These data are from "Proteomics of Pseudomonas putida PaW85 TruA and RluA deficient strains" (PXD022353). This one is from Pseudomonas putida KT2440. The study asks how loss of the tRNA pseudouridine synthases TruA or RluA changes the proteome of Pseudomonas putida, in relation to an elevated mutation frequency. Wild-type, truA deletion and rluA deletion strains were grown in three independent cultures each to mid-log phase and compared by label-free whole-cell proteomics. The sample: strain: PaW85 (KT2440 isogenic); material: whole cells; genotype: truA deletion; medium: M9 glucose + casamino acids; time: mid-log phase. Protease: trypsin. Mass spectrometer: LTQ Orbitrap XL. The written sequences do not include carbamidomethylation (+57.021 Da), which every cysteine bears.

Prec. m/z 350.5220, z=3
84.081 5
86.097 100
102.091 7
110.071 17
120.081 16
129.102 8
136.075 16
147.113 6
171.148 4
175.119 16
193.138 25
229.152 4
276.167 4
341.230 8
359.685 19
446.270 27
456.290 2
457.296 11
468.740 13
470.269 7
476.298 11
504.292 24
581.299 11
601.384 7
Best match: IFAHGFTTR, 0.99
Chemical formula: C49H72N14O12 | Share of listed intensity explained: 54% | Backbone bonds with an ion: 5 of 8 | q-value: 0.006 | Protein match: histidine kinase (PP_2944, Q88IQ5) | Position in protein: 548-556 | Protein's organism: Pseudomonas putida | Observed mass: 1048.544 Da
Fragment matches:
86.10 imm L/I
359.69 y6^2
110.07 imm H
120.08 imm F
175.12 y1
468.74 y8^2
581.30 y5
276.17 y2